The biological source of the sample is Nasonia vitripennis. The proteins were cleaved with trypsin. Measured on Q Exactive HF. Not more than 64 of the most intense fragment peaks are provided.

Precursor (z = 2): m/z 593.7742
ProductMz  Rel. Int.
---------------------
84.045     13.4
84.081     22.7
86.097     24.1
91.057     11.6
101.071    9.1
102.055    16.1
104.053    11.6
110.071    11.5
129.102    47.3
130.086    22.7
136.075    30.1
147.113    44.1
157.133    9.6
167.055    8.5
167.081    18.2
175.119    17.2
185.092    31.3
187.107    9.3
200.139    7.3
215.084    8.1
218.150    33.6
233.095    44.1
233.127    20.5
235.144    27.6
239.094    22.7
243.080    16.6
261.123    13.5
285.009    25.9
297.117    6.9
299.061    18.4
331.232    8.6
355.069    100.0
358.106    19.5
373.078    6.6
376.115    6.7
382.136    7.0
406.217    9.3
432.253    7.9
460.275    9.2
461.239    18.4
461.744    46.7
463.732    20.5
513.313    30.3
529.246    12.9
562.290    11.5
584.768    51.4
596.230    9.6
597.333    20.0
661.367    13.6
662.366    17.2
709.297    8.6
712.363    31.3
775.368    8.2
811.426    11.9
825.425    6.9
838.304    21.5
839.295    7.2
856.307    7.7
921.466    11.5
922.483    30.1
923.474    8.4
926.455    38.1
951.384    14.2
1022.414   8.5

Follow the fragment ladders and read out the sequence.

The precursor, m/z 593.7742 with charge state 2+, has neutral mass 1185.534 Da.

Starting from water plus a proton (19.018), the y series reads from the C-terminus:
y1 147.113: +128.095 = K
y2 218.150: +71.037 = A
y3 331.232: +113.082 = L/I
y4 460.275: +129.043 = E
y5 597.333: +137.058 = H
y6 712.363: +115.030 = D
y7 811.426: +99.063 = V
y8 926.455: +115.029 = D
The gap from the last y ion to the whole peptide (MH+) is 260.09, which corresponds to possibly E + M (order not shown)

b ions read from the N-terminal end; the starting point is a proton (1.007):
b 376.115: +375.108 = residues not identified by this step
b 856.307: +480.192 = residues not identified by this step
The last b ion falls 312.22 short of MH+ minus water, which corresponds to residues not identified by this step

Result: [260.09 Da]DVDHELAK, incomplete where a mass is shown. Mass does not tell L from I, so L stands for either.

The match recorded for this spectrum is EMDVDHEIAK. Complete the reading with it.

260.09 = EM (calculated 260.083)
Whole peptide: calculated 1185.534 Da, measured 1185.534.

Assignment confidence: 0.99
Explained peaks: [(84.05, "immonium E-H2O"), (84.08, "immonium K-NH3"), (86.10, "immonium L/I"), (102.06, "a1"), (104.05, "immonium M"), (110.07, "immonium H"), (129.10, "y1-H2O"), (130.09, "y1-NH3"), (147.11, "y1"), (200.14, "y2-H2O"), (218.15, "y2"), (233.10, "a2"), (243.08, "b2-H2O"), (331.23, "y3"), (358.11, "b3-H2O"), (376.12, "b3"), (382.14, "int(DHE)"), (406.22, "y7^2"), (460.28, "y4"), (463.73, "y8^2"), (529.25, "y9^2"), (584.77, "precursor-H2O^2"), (597.33, "y5"), (712.36, "y6"), (811.43, "y7"), (838.30, "b7-H2O"), (856.31, "b7"), (926.46, "y8"), (951.38, "b8-H2O"), (1022.41, "b9-H2O")]